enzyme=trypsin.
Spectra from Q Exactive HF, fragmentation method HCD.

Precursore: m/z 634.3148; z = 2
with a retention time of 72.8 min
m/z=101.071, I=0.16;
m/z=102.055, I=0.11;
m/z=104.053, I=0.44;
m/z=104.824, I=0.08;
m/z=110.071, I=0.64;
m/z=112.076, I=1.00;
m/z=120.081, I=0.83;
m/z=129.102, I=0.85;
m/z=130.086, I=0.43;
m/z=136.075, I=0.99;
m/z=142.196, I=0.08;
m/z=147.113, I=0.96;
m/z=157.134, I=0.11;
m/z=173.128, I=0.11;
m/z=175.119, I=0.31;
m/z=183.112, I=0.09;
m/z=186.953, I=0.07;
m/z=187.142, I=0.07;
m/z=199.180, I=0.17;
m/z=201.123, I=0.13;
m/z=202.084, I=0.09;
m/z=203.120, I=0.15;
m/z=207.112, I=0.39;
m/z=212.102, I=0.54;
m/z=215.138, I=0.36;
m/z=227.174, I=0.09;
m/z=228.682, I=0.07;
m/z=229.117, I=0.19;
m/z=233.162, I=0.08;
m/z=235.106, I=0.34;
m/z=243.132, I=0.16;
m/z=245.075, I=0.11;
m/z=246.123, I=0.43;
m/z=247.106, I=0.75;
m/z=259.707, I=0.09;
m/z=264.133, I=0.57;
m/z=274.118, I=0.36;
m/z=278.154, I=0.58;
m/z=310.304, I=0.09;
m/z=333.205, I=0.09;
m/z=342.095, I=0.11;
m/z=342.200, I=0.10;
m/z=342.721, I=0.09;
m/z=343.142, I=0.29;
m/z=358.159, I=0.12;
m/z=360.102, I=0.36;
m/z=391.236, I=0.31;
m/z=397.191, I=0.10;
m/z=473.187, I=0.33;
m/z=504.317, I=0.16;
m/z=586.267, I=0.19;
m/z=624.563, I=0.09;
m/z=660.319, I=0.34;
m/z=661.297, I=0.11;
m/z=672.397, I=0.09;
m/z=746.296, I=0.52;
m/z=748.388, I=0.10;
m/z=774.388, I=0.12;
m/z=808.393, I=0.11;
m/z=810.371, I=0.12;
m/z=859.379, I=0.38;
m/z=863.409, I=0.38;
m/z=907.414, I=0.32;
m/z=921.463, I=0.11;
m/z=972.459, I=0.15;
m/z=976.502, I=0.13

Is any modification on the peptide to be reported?
The answer is no.

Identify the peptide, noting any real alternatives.
QYLDEDLLMK, almost certain

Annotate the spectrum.
101.071: a1
102.055: immonium E
104.053: immonium M
129.102: y1-H2O
130.086: y1-NH3
136.075: immonium Y
147.113: y1
264.133: a2
274.118: b2-H2O
278.154: y2
342.200: int(DLL)
358.159: int(LDE)
360.102: int(DED)
391.236: y3
473.187: int(LDED)
504.317: y4
746.296: b6-H2O
748.388: y6
859.379: b7-H2O
863.409: y7
972.459: b8-H2O
976.502: y8

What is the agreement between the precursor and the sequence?
The error is -1.2 ppm relative to the theoretical m/z of 634.3156.

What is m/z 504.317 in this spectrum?
The annotation at m/z 504.317 is y4, which stands for the last 4 residues (LLMK), charge 1+.